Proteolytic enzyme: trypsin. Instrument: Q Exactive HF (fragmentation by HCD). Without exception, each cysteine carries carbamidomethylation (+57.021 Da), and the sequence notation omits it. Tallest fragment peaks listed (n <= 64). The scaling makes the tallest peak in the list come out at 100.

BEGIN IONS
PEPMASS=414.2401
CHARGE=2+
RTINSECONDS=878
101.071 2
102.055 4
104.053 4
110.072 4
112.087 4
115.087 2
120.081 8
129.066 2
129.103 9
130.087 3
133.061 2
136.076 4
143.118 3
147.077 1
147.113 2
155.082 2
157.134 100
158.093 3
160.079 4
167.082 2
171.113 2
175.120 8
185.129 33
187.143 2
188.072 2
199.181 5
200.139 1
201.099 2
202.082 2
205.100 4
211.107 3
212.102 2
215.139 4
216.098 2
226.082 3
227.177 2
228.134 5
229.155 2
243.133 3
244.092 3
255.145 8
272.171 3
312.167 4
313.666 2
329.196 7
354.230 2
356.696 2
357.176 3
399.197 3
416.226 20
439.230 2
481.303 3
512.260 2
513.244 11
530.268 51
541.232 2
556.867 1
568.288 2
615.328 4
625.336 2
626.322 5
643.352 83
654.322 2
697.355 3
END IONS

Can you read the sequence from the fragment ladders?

For the precursor at m/z 414.2401 in charge state 2+, the neutral mass is 826.466 Da.

Reading from the C-terminal end, the y series starts at water plus a proton (19.018):
y1 175.120: +156.102 = R
y2 272.171: +97.051 = P
y3 329.196: +57.025 = G
y4 416.226: +87.030 = S
y5 530.268: +114.042 = N
y6 643.352: +113.084 = L/I
Last y ion to whole peptide (MH+): 184.12 = possibly A + L/I (order not shown)

What the steps support is [184.12 Da]LNSGPR; they leave the rest open. L stands for leucine or isoleucine, which have the same mass.

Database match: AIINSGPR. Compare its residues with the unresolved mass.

AI weighs 184.121, for the gap of 184.12.
Calculated mass 826.466 Da; observed 826.466 Da.

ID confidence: 99%
Annotated peaks: imm(R-NH3) (112.087), GP internal (155.082), a(2) (157.134), y(1)-NH3 (158.093), y(1) (175.120), b(2) (185.129), II-CO internal (199.181), IN-CO internal (200.139), NS internal (202.082), II internal (227.177), IN internal (228.134), y(2)-NH3 (255.145), y(2) (272.171), y(3)-NH3 (312.167), y(6)-NH3^2 (313.666), y(3) (329.196), y(4)-NH3 (399.197), y(4) (416.226), y(5)-H2O (512.260), y(5)-NH3 (513.244), y(5) (530.268), y(6)-H2O (625.336), y(6)-NH3 (626.322), y(6) (643.352)